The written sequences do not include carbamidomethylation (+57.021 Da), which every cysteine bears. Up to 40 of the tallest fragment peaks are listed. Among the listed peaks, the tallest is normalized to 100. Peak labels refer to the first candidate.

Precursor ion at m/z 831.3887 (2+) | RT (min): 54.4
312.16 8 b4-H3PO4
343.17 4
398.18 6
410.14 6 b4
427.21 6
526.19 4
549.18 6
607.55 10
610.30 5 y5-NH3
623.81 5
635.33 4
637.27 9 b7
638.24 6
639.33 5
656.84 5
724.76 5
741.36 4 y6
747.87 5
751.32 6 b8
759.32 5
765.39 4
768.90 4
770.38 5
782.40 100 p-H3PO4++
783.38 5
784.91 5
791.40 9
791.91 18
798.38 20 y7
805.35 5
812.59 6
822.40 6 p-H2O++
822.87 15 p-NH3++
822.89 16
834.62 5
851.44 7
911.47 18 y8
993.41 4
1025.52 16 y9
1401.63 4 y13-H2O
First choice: GKGS(ph)GGLNLGNFFASR
Confidence in the match: 0.90
PTMs: phosphorylation on S4; Elemental formula: C69H109N22O24P; Precursor mass error: -5.7 ppm; Bond coverage: 5 of 15; Species: Homo sapiens; Precursor neutral mass: 1660.763 Da

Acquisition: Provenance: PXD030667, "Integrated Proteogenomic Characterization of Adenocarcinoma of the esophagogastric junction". Organism of origin: Homo sapiens. Enzyme used for proteolysis: trypsin. The instrument was autoflex.